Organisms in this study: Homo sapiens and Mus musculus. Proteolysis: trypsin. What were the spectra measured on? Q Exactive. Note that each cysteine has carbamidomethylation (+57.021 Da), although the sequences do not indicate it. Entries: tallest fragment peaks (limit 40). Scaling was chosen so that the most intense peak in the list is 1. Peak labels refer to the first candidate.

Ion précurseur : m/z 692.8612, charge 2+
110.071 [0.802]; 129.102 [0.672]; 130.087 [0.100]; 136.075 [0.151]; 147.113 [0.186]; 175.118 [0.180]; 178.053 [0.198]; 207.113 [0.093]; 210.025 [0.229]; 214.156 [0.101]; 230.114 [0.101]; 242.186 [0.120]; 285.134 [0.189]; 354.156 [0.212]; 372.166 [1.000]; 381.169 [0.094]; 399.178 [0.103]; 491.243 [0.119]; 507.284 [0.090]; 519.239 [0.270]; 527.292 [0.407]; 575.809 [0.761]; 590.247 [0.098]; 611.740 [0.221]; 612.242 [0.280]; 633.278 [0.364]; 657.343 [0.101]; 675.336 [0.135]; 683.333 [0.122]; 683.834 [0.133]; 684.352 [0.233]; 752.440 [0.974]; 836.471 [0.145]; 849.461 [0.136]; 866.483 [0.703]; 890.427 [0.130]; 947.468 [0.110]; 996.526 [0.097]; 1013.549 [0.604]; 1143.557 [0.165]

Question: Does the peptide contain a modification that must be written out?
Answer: None.

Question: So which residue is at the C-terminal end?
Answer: Arginine, R.

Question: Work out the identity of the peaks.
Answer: 175.118 is y1 | 527.292 is y5 | 752.440 is y7 | 866.483 is y8 | 1013.549 is y9 | 507.284 is y9++ | 575.809 is y10++ | 657.343 is y11++ | 372.166 is b3 | 519.239 is b4 | 633.278 is b5 | 849.461 is y8-NH3 | 996.526 is y9-NH3 | 354.156 is b3-H2O | 207.113 is a2 | 491.243 is a4 | 684.352 is precursor-NH3++ | 285.134 is HF internal | 399.178 is HFN internal | 110.071 is immonium H | 136.075 is immonium Y

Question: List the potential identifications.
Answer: {"AYHFNPKPASPR": 0.99}

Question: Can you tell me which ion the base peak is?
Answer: m/z 372.166: b3, the first 3 residues (AYH), charge 1+.

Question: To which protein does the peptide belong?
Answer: Clustered mitochondria protein homolog (CLUH, O75153, Homo sapiens), residues 265 to 276 (shared; other genes: 1).

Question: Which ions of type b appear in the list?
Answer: b3, b4 and b5.

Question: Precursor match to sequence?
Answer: The mass error is +2.2 ppm, as the calculated m/z is 692.8597.